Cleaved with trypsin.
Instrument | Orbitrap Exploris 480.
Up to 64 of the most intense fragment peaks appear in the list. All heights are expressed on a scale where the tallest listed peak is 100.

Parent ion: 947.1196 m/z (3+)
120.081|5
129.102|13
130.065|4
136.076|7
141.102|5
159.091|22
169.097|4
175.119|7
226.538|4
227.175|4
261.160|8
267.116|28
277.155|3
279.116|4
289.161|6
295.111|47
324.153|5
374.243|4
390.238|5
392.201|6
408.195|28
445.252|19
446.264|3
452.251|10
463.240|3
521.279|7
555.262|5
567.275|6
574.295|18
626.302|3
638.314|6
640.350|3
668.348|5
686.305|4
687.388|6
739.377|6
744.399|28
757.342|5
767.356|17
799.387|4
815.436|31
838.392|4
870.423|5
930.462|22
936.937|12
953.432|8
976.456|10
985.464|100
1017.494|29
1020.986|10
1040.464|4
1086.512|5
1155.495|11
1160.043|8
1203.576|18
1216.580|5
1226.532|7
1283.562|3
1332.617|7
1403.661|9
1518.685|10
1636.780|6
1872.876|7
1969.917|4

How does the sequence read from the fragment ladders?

A precursor at m/z 947.1196 with charge 3+ means a neutral mass of 2838.337 Da.

y ladder as read from the C-terminus, with water plus a proton (19.018) as the base:
y1 175.119: +156.101 = R
y2 289.161: +114.042 = N
y? 445.252: +156.091 = possibly R, or G + V (order not shown)
y? 574.295: +129.043 = E
y? 744.399: +170.104 = possibly A + V, or G + L/I (order not shown)
y? 815.436: +71.037 = A
y? 930.462: +115.026 = D
y? 1017.494: +87.032 = S
y? 1203.576: +186.082 = W
y? 1332.617: +129.041 = E
y? 1403.661: +71.044 = A
y? 1518.685: +115.024 = D
y? 1872.876: +354.191 = an unresolved gap
y? 1969.917: +97.041 = P
Going from the last y ion to the whole peptide (MH+): 869.43 = an unresolved gap

b ladder (N-terminus first), start = proton (1.007):
b2 295.111: +294.104 = possibly F + M(+15.99), or M + Y (order not shown)
b3 408.195: +113.084 = L/I
b4 521.279: +113.084 = L/I
b5 668.348: +147.069 = F
b6 799.387: +131.039 = M
b7 870.423: +71.036 = A
b? 1636.780: +766.357 = an unresolved gap

Partial sequence: [gap 294.104]LLFMAP[gap 354.191]DAEWSDA[gap 170.104]E[gap 156.091]NR. Each L may be isoleucine.

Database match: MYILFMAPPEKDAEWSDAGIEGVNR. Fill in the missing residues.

Gap 294.104 -> MY (294.104)
Gap 354.191 -> PEK (354.190)
Gap 170.104 -> GI (170.106)
Gap 156.091 -> GV (156.090)
Whole peptide: calculated 2838.336 Da, measured 2838.337.

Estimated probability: 99%
Annotation: 175.119 -> y1, 289.161 -> y2, 445.252 -> y4, 574.295 -> y5, 744.399 -> y7, 815.436 -> y8, 930.462 -> y9, 1017.494 -> y10, 1203.576 -> y11, 1332.617 -> y12, 1403.661 -> y13, 1518.685 -> y14, 1872.876 -> y17, 936.937 -> y17^2+, 1969.917 -> y18, 985.464 -> y18^2+, 1020.986 -> y19^2+, 1086.512 -> y20^2+, 1160.043 -> y21^2+, 1216.580 -> y22^2+, 295.111 -> b2, 408.195 -> b3, 521.279 -> b4, 668.348 -> b5, 799.387 -> b6, 870.423 -> b7, 1636.780 -> b14, 976.456 -> y18-H2O^2+, 267.116 -> a2, 640.350 -> a5, 141.102 -> int AP-CO, 169.097 -> int AP, 227.175 -> int IL, 261.160 -> int LF, 277.155 -> int YI, 279.116 -> int FM, 324.153 -> int PPE, 374.243 -> int ILF, 390.238 -> int YIL, 392.201 -> int LFM, 452.251 -> int PPEK, 463.240 -> int LFMA, 567.275 -> int PPEKD, 638.314 -> int PPEKDA, 120.081 -> Imm-F, 136.076 -> Imm-Y, 159.091 -> Imm-W